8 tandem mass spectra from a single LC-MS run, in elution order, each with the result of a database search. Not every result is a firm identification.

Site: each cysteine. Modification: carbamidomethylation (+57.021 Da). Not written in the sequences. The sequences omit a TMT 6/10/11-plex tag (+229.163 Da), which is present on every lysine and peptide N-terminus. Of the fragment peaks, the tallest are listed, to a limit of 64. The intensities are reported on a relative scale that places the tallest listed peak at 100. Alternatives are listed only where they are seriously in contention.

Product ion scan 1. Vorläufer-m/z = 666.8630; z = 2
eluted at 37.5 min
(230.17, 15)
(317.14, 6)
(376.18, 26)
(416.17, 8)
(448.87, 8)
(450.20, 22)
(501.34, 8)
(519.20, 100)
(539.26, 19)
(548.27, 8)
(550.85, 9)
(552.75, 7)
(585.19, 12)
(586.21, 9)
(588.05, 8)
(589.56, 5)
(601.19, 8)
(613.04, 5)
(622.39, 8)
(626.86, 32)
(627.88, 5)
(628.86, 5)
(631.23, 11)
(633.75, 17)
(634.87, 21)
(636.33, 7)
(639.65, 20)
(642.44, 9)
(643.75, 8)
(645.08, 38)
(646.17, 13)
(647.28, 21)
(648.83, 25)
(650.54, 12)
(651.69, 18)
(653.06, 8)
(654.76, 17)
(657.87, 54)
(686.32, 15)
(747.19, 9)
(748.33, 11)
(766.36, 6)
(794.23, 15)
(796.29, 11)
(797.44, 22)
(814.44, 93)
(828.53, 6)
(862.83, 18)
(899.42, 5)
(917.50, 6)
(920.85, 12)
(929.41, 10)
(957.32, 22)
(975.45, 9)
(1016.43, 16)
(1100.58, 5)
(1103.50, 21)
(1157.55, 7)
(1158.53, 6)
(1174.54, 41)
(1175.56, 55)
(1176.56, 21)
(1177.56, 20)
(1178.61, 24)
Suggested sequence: SSDQFYK (confident, 99%)
Observed mass: 1331.711 Da
Annotation: 317.14 [b1], 376.18 [y1 or a2], 519.20 [b3], 539.26 [y2], 647.28 [b4], 657.87 [precursor-H2O 2+], 686.32 [y3], 766.36 [a5], 794.23 [b5], 814.44 [y4], 929.41 [y5], 957.32 [b6], 1016.43 [y6]

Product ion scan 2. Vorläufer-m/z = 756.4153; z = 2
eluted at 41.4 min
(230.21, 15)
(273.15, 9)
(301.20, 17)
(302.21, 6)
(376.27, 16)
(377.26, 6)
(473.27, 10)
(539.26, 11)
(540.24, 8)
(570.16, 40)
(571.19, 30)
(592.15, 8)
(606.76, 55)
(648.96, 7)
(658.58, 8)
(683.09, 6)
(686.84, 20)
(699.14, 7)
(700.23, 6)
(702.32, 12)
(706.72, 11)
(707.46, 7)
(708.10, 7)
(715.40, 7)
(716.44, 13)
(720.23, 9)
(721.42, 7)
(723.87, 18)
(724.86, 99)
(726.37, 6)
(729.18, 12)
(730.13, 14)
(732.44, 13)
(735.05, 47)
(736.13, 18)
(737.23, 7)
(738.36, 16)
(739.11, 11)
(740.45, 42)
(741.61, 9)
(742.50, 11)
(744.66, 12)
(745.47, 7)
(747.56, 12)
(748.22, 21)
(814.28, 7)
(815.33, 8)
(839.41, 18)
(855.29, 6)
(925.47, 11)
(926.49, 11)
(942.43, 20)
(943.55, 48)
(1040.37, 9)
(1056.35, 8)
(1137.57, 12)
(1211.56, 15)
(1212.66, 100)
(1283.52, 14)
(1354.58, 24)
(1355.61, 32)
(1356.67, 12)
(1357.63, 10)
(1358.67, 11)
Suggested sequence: APGDQQFYK (confident, 99%)
Observed mass: 1510.816 Da
Annotation: 273.15 [a1], 301.20 [b1], 376.27 [y1], 539.26 [y2], 570.16 [b4], 606.76 [y8 2+], 747.56 [precursor-H2O 2+], 925.47 [y5-NH3], 942.43 [y5], 1211.56 [y8]

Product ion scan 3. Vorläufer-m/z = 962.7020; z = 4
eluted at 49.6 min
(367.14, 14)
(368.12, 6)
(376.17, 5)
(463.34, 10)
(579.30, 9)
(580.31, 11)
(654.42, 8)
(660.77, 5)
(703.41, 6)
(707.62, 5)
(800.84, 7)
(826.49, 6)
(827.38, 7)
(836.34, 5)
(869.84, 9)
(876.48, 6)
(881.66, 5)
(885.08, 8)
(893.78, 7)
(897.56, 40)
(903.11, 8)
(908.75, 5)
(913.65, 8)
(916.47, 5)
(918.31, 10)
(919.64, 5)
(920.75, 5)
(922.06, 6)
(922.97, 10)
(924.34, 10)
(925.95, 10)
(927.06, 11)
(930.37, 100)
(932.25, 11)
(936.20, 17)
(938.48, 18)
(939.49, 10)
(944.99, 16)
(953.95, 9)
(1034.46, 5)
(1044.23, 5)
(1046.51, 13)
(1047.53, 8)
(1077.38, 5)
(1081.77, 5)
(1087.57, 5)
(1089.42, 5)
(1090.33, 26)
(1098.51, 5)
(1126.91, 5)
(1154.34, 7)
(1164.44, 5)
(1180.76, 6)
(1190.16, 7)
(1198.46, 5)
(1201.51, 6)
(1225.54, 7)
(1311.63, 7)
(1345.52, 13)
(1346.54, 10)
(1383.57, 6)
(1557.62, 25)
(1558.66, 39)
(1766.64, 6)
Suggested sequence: QAQPSASLTLGEGAESPGSGQSCQQGEDLSGATQER (tentative, 60%)
Observed mass: 3846.779 Da
Annotation: 654.42 [b4], 897.56 [y16 2+], 925.95 [y17 2+], 1046.51 [y20 2+], 1087.57 [y10-H2O], 1090.33 [y21 2+], 1154.34 [y22 2+], 1190.16 [y23 2+], 1311.63 [y26 2+]

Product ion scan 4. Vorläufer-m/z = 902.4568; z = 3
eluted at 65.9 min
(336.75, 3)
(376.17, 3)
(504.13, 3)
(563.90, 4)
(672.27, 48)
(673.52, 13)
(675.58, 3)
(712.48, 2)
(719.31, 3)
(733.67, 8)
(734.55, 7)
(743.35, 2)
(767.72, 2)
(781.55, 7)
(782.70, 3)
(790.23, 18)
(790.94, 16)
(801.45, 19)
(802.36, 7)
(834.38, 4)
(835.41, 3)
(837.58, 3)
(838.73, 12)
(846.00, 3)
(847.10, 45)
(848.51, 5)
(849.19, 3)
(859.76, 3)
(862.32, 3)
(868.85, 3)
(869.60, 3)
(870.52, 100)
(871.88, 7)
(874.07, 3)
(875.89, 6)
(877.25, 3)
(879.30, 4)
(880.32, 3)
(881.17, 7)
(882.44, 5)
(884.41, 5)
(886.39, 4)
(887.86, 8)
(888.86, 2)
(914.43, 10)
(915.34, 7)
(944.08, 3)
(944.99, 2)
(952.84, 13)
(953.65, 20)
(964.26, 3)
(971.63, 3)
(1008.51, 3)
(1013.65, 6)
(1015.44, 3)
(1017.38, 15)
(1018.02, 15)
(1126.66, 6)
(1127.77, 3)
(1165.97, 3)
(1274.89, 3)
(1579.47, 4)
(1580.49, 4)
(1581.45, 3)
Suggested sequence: EMEEESTDDNGILVLEPAQK (fairly confident, 90%)
Observed mass: 2704.349 Da
Annotation: 336.75 [y4 2+], 376.17 [y1], 563.90 [y8 2+], 672.27 [y4], 790.23 [b12 2+], 801.45 [y5], 802.36 [y5 isotope], 847.10 [b13 2+], 877.25 [b5], 914.43 [y6], 915.34 [y6 isotope], 952.84 [b15 2+], 964.26 [b6], 1013.65 [y7], 1017.38 [b16 2+], 1126.66 [y8], 1127.77 [y8 isotope]

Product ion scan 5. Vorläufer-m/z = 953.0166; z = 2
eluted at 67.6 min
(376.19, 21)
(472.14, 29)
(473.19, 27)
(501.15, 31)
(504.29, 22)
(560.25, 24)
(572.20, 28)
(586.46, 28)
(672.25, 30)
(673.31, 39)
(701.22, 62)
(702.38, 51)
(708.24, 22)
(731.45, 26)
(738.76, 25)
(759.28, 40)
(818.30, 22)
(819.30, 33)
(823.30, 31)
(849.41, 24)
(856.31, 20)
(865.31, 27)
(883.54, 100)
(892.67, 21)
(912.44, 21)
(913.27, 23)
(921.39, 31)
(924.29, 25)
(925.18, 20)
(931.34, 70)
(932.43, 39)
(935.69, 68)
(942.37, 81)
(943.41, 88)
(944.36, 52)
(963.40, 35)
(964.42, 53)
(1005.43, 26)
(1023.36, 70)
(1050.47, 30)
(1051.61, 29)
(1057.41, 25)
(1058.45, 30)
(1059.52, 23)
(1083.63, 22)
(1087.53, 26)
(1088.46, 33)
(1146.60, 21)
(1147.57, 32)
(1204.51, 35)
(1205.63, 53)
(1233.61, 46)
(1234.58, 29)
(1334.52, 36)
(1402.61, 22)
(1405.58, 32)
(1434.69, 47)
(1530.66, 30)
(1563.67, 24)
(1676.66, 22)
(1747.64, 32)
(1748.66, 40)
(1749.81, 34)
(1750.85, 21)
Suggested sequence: GTIAEFDSPTNLIAAR (confident, 99%)
Observed mass: 1904.019 Da
Annotation: 472.14 [y9 2+], 501.15 [b3], 572.20 [b4], 673.31 [a5], 701.22 [b5], 759.28 [y14 2+], 942.37 [y9], 963.40 [b7], 1050.47 [b8], 1057.41 [y10], 1147.57 [b9], 1204.51 [y11]

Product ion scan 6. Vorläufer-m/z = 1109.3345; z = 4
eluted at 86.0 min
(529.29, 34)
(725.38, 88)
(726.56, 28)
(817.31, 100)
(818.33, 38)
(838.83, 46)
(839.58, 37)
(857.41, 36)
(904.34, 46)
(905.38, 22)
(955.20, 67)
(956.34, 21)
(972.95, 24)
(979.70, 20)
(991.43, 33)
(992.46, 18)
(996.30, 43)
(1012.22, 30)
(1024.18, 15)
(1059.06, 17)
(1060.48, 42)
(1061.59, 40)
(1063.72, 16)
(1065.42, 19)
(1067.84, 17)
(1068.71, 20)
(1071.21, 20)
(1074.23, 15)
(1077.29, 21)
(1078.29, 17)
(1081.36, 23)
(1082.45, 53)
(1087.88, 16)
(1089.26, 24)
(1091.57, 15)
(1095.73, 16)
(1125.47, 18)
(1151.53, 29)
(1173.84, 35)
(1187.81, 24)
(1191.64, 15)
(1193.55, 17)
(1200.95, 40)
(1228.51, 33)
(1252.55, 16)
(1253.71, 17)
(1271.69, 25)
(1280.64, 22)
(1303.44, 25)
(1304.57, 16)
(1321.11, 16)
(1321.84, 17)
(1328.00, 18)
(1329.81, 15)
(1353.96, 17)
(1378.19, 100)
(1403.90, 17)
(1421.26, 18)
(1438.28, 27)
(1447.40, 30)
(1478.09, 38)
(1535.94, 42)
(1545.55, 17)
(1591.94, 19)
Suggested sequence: EGIPVPPPDTSKPLGPDDAIDALSLDLTCSSPTADGK (fairly confident, 90%)
Observed mass: 4433.309 Da
Annotation: 529.29 [b3], 725.38 [b5], 726.56 [b5 isotope], 817.31 [y6], 818.33 [y6 isotope], 838.83 [b12 2+], 904.34 [y7], 905.38 [y7 isotope], 972.95 [b15 2+], 991.43 [y8], 992.46 [y8 isotope], 1082.45 [y19 2+], 1151.53 [y9], 1228.51 [b20 2+], 1252.55 [y10], 1321.11 [b22 2+], 1378.19 [b23 2+], 1421.26 [b24 2+], 1478.09 [b25 2+], 1591.94 [b27 2+]

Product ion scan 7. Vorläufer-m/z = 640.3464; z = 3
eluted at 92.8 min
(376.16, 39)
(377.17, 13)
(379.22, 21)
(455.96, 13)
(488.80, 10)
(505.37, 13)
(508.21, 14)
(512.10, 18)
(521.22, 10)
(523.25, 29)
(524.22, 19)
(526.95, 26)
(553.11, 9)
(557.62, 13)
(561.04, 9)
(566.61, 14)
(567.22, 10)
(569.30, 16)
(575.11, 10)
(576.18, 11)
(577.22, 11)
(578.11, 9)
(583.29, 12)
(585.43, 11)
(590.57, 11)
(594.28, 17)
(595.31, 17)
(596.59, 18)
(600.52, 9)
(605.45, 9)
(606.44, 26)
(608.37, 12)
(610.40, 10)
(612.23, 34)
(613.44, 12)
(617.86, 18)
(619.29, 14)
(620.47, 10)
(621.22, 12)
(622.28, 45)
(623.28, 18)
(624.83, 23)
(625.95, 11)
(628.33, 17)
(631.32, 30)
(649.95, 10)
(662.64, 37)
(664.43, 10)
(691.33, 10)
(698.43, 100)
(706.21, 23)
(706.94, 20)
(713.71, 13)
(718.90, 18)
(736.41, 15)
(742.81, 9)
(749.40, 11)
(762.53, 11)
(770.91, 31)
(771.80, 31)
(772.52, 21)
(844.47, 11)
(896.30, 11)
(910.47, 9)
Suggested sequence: VPNLEQLM(ox)QLEFGR (fairly confident, 90%)
Observed mass: 1918.017 Da
Annotation: 379.22 [y3], 505.37 [y8 2+], 508.21 [y4], 569.30 [y9 2+], 621.22 [y5], 649.95 [b9 2+], 749.40 [y6], 770.91 [b11 2+], 844.47 [b12 2+], 896.30 [y7], 910.47 [b6]

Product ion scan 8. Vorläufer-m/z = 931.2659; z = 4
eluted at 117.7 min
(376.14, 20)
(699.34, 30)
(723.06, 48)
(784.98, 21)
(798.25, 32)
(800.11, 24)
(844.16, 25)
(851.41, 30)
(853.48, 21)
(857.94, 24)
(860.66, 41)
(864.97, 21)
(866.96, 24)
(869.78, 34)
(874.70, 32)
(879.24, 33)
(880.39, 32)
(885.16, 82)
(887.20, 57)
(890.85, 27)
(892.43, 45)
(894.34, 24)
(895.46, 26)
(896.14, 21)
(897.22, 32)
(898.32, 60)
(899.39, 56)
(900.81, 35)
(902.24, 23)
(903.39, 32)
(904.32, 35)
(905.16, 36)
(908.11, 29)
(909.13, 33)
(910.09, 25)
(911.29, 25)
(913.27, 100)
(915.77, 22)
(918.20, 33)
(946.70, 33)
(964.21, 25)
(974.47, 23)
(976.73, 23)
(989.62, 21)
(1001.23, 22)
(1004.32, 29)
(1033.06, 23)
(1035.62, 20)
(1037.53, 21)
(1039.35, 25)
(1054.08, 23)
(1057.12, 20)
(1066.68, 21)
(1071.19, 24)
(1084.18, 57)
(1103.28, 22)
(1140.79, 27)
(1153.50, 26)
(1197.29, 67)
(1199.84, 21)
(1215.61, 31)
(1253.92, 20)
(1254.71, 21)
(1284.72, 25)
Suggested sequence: LNLIHSEISNLAGFEVEAIINPTNADIDLK (tentative, 60%)
Observed mass: 3721.034 Da
Annotation: 376.14 [y1], 903.39 [y6], 1084.18 [b18 2+], 1140.79 [b19 2+], 1197.29 [b20 2+], 1215.61 [y9]

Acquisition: The analysed material came from Sus scrofa domesticus. Sample details: material: lung tissue; tmt mix: control and hydrogen sulfide inhalation lung samples; fraction: fraction 4. Protease for the digest: trypsin. Tandem mass spectra were obtained on Orbitrap Fusion Lumos by means of CID fragmentation. Fragments were measured at unit resolution, so match them within 0.5 m/z.